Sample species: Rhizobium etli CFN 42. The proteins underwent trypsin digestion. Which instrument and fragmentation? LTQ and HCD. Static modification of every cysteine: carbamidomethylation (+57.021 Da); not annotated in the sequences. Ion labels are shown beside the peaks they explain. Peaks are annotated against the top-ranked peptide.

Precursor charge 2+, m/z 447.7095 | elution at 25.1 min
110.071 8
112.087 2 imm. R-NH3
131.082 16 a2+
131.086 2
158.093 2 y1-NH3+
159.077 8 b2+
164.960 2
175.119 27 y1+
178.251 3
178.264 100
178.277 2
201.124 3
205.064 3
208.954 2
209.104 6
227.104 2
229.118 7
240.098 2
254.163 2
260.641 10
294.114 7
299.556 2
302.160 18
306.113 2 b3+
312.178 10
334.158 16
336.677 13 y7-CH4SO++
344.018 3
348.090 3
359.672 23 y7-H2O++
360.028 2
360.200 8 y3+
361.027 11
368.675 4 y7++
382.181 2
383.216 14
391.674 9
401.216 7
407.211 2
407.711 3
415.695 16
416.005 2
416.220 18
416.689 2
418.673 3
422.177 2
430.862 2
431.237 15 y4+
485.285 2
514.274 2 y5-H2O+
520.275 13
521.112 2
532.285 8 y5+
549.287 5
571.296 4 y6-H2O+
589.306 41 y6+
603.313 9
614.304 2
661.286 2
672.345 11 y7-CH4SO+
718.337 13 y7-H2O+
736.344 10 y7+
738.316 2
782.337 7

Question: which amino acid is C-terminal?
R, that is, arginine.

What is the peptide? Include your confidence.
SAM[Oxidation]GTAGQR
Match confidence: almost certain, 99%

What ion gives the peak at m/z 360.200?
The signal at m/z 360.200 corresponds to y3+, namely the last 3 residues (GQR), charge 1+.

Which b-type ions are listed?
b2 and b3.